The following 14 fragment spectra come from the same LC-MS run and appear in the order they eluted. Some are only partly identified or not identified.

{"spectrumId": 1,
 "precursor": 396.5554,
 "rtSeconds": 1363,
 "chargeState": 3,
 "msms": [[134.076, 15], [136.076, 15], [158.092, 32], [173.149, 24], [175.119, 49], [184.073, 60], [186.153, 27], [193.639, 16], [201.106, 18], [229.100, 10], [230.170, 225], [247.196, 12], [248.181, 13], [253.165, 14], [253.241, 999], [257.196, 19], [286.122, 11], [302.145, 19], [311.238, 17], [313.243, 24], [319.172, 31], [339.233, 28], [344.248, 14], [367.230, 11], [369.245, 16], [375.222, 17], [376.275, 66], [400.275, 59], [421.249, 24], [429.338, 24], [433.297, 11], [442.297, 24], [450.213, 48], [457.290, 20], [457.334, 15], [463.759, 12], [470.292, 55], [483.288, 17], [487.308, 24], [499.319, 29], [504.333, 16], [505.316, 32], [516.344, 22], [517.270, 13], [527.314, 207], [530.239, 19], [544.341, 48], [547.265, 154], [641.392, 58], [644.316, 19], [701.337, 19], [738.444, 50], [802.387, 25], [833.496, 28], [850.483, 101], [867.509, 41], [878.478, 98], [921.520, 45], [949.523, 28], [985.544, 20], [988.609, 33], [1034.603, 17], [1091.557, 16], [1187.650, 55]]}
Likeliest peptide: (+229.16)-RTGPPMGSR
P(correct): 99%
Intensity explained: 35%
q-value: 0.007
Assignments:
ion	m/z
y1-NH3	158.092
y1	175.119
b1²⁺	193.639
whole tag	230.170
int PMG	286.122
y3-NH3	302.145
y3	319.172
y4	450.213
b7²⁺	463.759
b2-NH3	470.292
a3	516.344
b3-NH3	527.314
y5-NH3	530.239
b3	544.341
y5	547.265
b4	641.392
y6	644.316
y7	701.337
b5	738.444
y8	802.387
precursor	1187.650

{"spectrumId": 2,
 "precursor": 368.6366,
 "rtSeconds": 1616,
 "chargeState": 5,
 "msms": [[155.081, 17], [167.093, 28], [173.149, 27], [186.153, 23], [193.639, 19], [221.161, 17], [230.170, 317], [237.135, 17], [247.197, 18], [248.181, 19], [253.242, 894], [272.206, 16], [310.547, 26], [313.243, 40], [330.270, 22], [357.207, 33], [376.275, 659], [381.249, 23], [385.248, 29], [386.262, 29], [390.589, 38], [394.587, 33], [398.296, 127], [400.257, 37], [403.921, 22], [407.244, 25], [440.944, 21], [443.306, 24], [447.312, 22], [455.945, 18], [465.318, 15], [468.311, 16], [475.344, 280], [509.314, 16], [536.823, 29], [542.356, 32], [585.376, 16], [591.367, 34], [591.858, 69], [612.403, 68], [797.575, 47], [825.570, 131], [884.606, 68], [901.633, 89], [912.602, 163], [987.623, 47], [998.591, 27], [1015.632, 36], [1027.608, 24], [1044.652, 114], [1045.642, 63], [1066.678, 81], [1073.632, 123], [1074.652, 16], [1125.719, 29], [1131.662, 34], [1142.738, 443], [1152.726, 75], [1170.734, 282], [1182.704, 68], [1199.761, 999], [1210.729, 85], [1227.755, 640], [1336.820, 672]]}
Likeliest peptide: (+229.16)-RVK(+229.16)SPGSGHVK(+229.16)
P(correct): 95%
Intensity explained: 67%
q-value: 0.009
Assignments:
ion	m/z
int PG	155.081
b1²⁺	193.639
whole tag	230.170
int HV	237.135
b4³⁺	310.547
y1	376.275
y6²⁺	407.244
b4²⁺	465.318
b2-NH3	468.311
y2	475.344
b6²⁺	542.356
y3	612.403
b3-NH3	825.570
b4-NH3	912.602
b6-NH3	1066.678
a7	1142.738
b7-H2O	1152.726
b7	1170.734
a8	1199.761
b8-NH3	1210.729
b8	1227.755
y9-H2O	1336.820

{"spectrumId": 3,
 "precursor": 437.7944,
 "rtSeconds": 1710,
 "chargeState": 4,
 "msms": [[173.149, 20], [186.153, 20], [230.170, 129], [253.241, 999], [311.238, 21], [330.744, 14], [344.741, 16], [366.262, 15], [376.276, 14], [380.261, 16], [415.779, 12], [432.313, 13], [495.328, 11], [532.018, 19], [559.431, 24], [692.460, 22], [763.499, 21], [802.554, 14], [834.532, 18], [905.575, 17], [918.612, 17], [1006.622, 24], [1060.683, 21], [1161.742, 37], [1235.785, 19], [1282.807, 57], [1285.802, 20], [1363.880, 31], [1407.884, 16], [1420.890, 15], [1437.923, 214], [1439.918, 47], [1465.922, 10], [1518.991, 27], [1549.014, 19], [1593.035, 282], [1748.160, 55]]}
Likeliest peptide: (+229.16)-K(+229.16)TAAAGGK(+229.16)K(+229.16)
P(correct): 90%
Intensity explained: 15%
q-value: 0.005
Assignments:
ion	m/z
whole tag	230.170
b2²⁺	344.741
y1	376.276
b3²⁺	380.261
b4²⁺	415.779
y6²⁺	495.328
a1	559.431
y5	918.612
y7	1060.683
y8	1161.742
precursor	1748.160

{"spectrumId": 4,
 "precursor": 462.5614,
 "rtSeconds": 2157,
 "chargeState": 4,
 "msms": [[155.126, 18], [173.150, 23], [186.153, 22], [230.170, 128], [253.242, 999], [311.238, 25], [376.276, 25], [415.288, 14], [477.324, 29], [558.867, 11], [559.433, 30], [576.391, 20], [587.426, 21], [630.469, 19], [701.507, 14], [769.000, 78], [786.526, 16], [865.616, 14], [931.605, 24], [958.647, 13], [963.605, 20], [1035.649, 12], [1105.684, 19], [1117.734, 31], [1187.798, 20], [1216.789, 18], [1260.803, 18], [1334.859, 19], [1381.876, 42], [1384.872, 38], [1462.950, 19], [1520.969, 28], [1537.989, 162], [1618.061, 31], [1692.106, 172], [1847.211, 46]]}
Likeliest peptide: (+229.16)-K(+229.16)AAGAGK(+229.16)VTK(+229.16)
P(correct): 90%
Intensity explained: 14%
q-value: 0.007
Assignments:
ion	m/z
whole tag	230.170
y1	376.276
y2	477.324
a1	559.433
y3	576.391
b1	587.426
a2	630.469
a3	701.507
b4	786.526
y9	1260.803

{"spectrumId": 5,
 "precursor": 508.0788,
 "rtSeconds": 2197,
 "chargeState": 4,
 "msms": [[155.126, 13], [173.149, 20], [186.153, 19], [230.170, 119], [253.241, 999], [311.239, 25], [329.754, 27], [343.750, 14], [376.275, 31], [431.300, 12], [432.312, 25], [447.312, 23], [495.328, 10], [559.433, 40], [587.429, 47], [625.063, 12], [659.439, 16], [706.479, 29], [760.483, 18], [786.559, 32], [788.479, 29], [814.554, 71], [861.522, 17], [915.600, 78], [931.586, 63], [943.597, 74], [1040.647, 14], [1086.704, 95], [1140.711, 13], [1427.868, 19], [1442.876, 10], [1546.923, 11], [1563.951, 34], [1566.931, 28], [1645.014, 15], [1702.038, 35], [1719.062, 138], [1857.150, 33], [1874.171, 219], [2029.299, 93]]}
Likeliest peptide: (+229.16)-K(+229.16)VQEPQGK(+229.16)AK(+229.16)
P(correct): 99%
Intensity explained: 29%
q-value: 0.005
Assignments:
ion	m/z
whole tag	230.170
b2²⁺	343.750
y1	376.275
y4²⁺	431.300
y2	447.312
y5²⁺	495.328
a1	559.433
b1	587.429
a3	786.559
b3	814.554
a4	915.600
b4	943.597
b5	1040.647
y6	1086.704
y9	1442.876
precursor	2029.299

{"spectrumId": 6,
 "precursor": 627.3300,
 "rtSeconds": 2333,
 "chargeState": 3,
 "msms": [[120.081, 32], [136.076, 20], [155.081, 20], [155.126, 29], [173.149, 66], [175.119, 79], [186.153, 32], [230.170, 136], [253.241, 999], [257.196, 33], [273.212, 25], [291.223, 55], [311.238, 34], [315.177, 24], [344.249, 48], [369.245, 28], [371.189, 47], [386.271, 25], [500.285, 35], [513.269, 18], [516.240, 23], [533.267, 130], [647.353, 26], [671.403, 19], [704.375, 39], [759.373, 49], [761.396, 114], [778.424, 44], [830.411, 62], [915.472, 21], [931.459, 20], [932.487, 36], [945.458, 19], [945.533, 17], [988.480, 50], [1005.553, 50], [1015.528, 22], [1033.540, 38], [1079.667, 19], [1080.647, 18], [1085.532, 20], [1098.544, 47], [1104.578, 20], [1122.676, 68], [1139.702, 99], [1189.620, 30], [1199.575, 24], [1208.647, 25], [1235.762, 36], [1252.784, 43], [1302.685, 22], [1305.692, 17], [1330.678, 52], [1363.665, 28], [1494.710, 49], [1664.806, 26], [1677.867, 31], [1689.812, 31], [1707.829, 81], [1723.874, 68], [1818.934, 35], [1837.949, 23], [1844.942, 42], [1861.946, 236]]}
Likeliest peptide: (+229.16)-RMFGGPGTASRPSSSR
P(correct): 99%
Intensity explained: 33%
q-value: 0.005
Assignments:
ion	m/z
immonium F	120.081
y1	175.119
whole tag	230.170
int ASR	315.177
b1	386.271
b2-NH3	500.285
y5-NH3	516.240
y5	533.267
b3-NH3	647.353
b4-NH3	704.375
y7-NH3	759.373
b5-NH3	761.396
b5	778.424
y8-NH3	830.411
b7-NH3	915.472
y9-NH3	931.459
b7	932.487
y10-NH3	988.480
a8	1005.553
b8-H2O	1015.528
b8	1033.540
y11-NH3	1085.532
b9	1104.578
y13-NH3	1199.575
b11-NH3	1330.678
y14	1363.665
y15	1494.710

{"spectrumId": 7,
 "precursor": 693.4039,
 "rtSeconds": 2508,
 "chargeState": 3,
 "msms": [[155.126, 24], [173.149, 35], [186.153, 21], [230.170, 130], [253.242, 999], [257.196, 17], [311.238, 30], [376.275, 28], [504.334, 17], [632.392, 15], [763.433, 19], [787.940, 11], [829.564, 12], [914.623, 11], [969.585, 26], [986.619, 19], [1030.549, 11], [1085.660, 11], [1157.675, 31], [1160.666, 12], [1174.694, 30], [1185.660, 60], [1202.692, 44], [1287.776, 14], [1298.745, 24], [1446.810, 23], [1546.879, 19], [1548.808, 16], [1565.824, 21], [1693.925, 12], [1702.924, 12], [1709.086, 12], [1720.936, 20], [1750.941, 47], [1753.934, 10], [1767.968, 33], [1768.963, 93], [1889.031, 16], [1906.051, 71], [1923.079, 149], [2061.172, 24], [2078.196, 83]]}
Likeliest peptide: (+229.16)-K(+229.16)QRDSEIMQQK(+229.16)
P(correct): 90%
Intensity explained: 23%
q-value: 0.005
Assignments:
ion	m/z
whole tag	230.170
y1	376.275
y2	504.334
y3	632.392
y4	763.433
b9²⁺	787.940
b4-NH3	969.585
b4	986.619
a6	1174.694
b6-NH3	1185.660
b6	1202.692
b7-NH3	1298.745
b8	1446.810
b10	1702.924
precursor	2078.196

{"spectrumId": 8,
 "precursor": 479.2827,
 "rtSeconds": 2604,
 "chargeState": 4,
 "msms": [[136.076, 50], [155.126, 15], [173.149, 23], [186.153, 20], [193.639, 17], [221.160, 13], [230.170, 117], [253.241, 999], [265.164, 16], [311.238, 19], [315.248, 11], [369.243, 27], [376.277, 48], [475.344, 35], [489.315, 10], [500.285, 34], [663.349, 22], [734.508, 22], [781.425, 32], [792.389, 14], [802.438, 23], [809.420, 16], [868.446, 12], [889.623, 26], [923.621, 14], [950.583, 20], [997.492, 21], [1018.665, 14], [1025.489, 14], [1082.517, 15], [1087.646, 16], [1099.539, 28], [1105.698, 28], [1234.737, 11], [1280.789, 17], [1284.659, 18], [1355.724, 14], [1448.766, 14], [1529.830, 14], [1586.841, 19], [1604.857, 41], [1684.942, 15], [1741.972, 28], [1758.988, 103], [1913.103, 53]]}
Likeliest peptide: (+229.16)-RMYESEGK(+229.16)VK(+229.16)
P(correct): 99%
Intensity explained: 26%
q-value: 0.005
Assignments:
ion	m/z
immonium Y	136.076
b1²⁺	193.639
whole tag	230.170
y6³⁺	369.243
y1	376.277
y2	475.344
a2	489.315
b2-NH3	500.285
b3-NH3	663.349
a4	781.425
b4-NH3	792.389
b4	809.420
y4	889.623
a6	997.492
y5	1018.665
b6	1025.489
b7	1082.517
y6	1105.698
y7	1234.737

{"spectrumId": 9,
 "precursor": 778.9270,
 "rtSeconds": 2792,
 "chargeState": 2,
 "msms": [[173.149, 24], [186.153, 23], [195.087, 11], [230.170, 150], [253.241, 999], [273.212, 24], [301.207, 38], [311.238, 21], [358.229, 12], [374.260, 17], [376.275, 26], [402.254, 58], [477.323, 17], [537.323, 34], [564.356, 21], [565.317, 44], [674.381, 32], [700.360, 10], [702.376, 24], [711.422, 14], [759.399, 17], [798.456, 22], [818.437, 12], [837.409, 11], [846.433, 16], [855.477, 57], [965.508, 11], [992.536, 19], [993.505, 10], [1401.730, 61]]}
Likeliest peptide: (+229.16)-ATYHGSFSTK(+229.16)
P(correct): 99%
Intensity explained: 36%
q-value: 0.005
Assignments:
ion	m/z
whole tag	230.170
a1	273.212
b1	301.207
a2	374.260
y1	376.275
b2	402.254
y2	477.323
a3	537.323
y3	564.356
b3	565.317
a4	674.381
b4	702.376
y4	711.422
b5	759.399
y5	798.456
a6	818.437
b6	846.433
y6	855.477
a7	965.508
y7	992.536
b7	993.505

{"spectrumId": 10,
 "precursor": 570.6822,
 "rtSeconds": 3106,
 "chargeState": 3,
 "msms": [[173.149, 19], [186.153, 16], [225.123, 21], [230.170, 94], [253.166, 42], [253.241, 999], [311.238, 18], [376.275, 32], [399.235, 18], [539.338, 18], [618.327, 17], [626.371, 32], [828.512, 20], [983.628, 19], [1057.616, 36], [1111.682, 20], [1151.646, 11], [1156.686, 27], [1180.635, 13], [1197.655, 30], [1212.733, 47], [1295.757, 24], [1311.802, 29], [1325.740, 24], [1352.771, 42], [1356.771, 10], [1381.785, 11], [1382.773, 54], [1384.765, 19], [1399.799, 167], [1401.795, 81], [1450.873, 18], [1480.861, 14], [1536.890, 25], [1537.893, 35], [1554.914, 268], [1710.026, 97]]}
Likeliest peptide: (+42.01)-SIRVTQK(+229.16)SYK(+229.16)
P(correct): 90%
Intensity explained: 18%
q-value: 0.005
Assignments:
ion	m/z
b2-H2O	225.123
whole tag	230.170
y1	376.275
b3	399.235
y2	539.338
y3	626.371
y4	983.628
y5	1111.682
y6	1212.733
y7	1311.802
y8-NH3	1450.873
precursor	1710.026

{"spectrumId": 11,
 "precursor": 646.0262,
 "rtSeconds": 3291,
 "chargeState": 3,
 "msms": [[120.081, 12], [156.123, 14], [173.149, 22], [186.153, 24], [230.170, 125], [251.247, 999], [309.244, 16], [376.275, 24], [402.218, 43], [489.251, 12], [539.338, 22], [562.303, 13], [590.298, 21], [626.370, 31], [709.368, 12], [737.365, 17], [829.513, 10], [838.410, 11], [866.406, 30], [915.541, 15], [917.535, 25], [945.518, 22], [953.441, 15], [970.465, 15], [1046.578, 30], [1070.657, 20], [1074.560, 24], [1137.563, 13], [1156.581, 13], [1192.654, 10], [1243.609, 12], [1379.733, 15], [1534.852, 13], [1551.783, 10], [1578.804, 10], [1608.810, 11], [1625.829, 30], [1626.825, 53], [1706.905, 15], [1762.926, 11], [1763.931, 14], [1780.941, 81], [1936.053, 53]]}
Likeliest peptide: (+229.16)-GDSTFESK(+229.16)SYK(+229.16)
P(correct): 90%
Intensity explained: 24%
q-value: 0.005
Assignments:
ion	m/z
immonium F	120.081
whole tag	230.170
y1	376.275
b2	402.218
b3	489.251
y2	539.338
a4	562.303
b4	590.298
y3	626.370
a5	709.368
b5	737.365
a6	838.410
b6	866.406
b7	953.441
y5	1070.657
y9	1534.852
precursor	1936.053

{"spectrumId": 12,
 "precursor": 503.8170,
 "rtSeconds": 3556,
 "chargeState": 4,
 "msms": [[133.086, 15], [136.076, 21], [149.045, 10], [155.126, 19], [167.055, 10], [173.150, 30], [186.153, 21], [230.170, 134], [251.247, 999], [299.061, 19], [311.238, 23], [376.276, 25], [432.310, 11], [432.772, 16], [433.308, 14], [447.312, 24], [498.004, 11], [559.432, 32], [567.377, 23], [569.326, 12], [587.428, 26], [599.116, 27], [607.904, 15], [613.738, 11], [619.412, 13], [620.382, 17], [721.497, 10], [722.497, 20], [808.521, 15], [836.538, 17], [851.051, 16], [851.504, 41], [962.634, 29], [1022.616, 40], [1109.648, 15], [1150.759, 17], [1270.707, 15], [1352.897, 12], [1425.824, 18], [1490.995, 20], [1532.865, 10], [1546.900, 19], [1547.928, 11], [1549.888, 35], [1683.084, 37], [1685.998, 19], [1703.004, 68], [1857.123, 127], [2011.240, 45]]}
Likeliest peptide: (+229.16)-K(+229.16)YNWSAK(+229.16)AK(+229.16)
P(correct): 90%
Intensity explained: 17%
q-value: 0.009
Assignments:
ion	m/z
immonium Y	136.076
whole tag	230.170
y1	376.276
b3²⁺	432.772
y2	447.312
a1	559.432
b5²⁺	569.326
b1	587.428
a2	722.497
a3	836.538
y5	962.634
y8	1425.824
b7-H2O	1547.928

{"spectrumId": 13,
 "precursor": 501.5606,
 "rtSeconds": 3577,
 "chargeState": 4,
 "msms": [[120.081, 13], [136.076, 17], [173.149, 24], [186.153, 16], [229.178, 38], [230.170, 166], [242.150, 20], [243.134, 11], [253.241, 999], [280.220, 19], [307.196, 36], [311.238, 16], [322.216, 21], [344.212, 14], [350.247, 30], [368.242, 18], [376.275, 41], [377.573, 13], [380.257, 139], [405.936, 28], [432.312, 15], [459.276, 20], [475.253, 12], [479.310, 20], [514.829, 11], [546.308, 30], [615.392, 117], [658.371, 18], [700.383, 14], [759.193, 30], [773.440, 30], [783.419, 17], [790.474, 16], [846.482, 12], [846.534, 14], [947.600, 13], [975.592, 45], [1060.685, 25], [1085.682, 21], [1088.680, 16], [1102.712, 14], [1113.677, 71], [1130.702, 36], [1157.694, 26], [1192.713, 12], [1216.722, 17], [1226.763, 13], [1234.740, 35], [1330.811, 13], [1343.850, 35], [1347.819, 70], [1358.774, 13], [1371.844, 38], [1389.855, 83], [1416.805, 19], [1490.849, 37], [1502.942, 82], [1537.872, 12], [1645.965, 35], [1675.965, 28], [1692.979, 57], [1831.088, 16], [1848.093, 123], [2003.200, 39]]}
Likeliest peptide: (+229.16)-K(+229.16)LQEAESNLRK(+229.16)
P(correct): 90%
Intensity explained: 16%
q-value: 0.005
Assignments:
ion	m/z
whole tag	230.170
y1	376.275
y4²⁺	380.257
b4²⁺	479.310
b5²⁺	514.829
y10-NH3²⁺	700.383
y5	846.534
y6	975.592
b6	1157.694
b8	1358.774
y10	1416.805

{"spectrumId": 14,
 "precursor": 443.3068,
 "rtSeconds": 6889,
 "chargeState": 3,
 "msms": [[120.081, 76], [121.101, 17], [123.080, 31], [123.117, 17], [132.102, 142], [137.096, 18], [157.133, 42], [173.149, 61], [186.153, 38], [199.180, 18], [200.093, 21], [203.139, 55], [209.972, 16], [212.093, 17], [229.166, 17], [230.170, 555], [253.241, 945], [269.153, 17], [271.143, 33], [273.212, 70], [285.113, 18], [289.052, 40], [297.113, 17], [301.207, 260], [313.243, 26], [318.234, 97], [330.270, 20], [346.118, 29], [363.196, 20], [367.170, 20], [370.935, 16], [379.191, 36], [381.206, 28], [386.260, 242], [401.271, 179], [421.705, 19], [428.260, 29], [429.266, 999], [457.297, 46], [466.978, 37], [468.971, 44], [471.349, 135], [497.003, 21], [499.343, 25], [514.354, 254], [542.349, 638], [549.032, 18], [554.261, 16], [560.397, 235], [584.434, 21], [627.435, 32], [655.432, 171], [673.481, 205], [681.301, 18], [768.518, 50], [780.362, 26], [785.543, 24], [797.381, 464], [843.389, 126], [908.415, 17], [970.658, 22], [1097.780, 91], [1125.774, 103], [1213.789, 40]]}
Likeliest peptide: (+229.16)-AQILALLK(+229.16)
P(correct): 65%
Other candidates: (+229.16)-AQILLALK(+229.16) (10%)
The peaks leave doubt about the order of one residue pair.
Assignments (first sequence):
ion	m/z
whole tag	230.170
a1	273.212
b1	301.207
a2	401.271
b2	429.266
y2-H2O	471.349
y7²⁺	514.354
b3	542.349
y3-H2O	584.434
a4	627.435
b4	655.432
y4	673.481

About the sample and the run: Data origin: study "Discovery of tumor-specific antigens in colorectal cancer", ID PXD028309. Sampled organism(s): Homo sapiens. The sample: material: colon tissue (tumor and matched normal adjacent tissue); clinical group: colorectal cancer patient; extract: MHC class I immunoprecipitation (W6/32); tmt channels: normal adjacent tissue (126) and tumor (127N). Protease: trypsin. MS instrument: Orbitrap Exploris 480.